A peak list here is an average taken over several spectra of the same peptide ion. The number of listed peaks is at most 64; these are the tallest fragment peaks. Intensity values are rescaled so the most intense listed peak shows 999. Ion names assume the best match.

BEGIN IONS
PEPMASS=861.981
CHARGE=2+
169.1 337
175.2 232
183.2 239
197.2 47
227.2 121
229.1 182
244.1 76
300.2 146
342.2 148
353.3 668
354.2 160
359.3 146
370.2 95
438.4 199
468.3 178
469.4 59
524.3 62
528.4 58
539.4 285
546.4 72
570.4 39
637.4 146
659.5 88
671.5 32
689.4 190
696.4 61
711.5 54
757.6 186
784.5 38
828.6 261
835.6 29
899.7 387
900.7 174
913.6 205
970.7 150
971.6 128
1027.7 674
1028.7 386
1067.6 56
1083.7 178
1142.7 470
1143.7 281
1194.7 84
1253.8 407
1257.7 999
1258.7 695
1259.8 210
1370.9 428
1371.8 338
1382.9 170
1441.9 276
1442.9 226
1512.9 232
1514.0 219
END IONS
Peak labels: y1 175.2; y3 359.3; y6 757.6; y7 828.6; y8 899.7; y9 970.7; y10 1027.7; y11 1142.7; y12 1257.7; y13 1370.9; y14 1441.9; y15 1512.9; b4 353.3; b7 696.4; y2-17 229.1; y3-17 342.2; y4-17 528.4; a2 183.2; a5 438.4; b4 M+1 354.2; y8 M+1 900.7; y10 M+1 1028.7; y11 M+1 1143.7; y12 M+1 1258.7; y13 M+1 1371.8; y14 M+1 1442.9; y15 M+1 1514.0
Interpretation: LPAAIDDGAAAVLWLAR (almost certain, 99%)
PTMs: none
Calculated mass: 1721.9465 Da
Share of listed intensity explained: 71%

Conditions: The origin of the sample is Zea mays. The experiment used HCD for fragmentation. Expect fragment mass errors of up to 0.5 m/z.